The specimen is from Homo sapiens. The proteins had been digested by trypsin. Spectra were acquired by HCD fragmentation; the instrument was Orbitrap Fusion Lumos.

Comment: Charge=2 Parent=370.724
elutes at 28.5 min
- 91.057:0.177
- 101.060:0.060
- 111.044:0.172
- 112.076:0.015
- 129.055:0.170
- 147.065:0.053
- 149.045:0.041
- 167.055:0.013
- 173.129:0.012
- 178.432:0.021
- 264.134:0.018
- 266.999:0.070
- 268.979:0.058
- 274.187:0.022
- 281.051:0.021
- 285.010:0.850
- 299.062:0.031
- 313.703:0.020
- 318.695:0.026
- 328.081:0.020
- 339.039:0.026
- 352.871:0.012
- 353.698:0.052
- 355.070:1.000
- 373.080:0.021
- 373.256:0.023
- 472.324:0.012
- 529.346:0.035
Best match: NPGVVVR
Conf.: probable, 90%
Chemical formula: C32H57N11O9
Matched intensity: 4%
Cleavages seen: 5 of 6
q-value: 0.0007
Protein match: Bactericidal permeability-increasing protein (BPI, P17213)
Taxon: Homo sapiens
Observed mass: 739.433 Da
Residues the ladder does not order: V6-R7
Matched peaks: 274.187 y2+, 313.703 y6++, 373.256 y3+, 472.324 y4+, 529.346 y5+